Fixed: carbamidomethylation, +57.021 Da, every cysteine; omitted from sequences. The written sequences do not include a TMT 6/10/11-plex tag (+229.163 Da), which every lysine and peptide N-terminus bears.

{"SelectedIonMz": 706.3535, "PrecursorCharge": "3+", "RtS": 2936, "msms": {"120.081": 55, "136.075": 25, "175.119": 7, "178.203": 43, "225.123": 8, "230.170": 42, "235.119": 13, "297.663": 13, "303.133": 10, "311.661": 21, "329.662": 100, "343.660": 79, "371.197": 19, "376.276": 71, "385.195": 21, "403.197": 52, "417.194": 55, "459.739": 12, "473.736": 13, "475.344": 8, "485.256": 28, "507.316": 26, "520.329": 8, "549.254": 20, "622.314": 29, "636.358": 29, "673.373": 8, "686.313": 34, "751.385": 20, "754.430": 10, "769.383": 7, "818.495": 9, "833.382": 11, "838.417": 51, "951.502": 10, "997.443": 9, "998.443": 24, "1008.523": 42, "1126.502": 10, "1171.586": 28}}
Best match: GM(ox)DHFLYGLSDEMK, 99%
Modified residues: oxidation on M2
Monoisotopic mass: 2116.0375 Da
Precursor mass error: +0.6 ppm
Neutral mass: 2116.039 Da
Residues whose order the peaks leave open: G1-D3
Peak assignments: 120.081 -> F immonium, 136.075 -> Y immonium, 230.170 -> cleaved tag, 343.660 -> b4^2, 376.276 -> y1, 417.194 -> b5^2, 473.736 -> b6^2, 485.256 -> b3-CH4SO, 507.316 -> y2, 549.254 -> b3, 622.314 -> b4-CH4SO, 636.358 -> y3, 686.313 -> b4, 751.385 -> y4, 769.383 -> b5-CH4SO, 833.382 -> b5, 838.417 -> y5, 951.502 -> y6, 1008.523 -> y7, 1171.586 -> y8

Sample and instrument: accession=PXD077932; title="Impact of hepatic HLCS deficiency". Origin (species): Mus musculus. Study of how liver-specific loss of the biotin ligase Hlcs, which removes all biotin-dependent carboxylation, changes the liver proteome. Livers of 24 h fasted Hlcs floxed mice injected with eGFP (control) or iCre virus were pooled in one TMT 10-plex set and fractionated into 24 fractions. Conditions of this sample: run type: fraction series; material: liver; genotype: Hlcs floxed; time: 24 h fasted; tmt mix: eGFP-injected control and iCre-injected Hlcs liver knockout; fraction: 2. Protein digestion was performed with trypsin. The mass spectrometer used was Orbitrap Fusion Lumos, with HCD as the fragmentation method.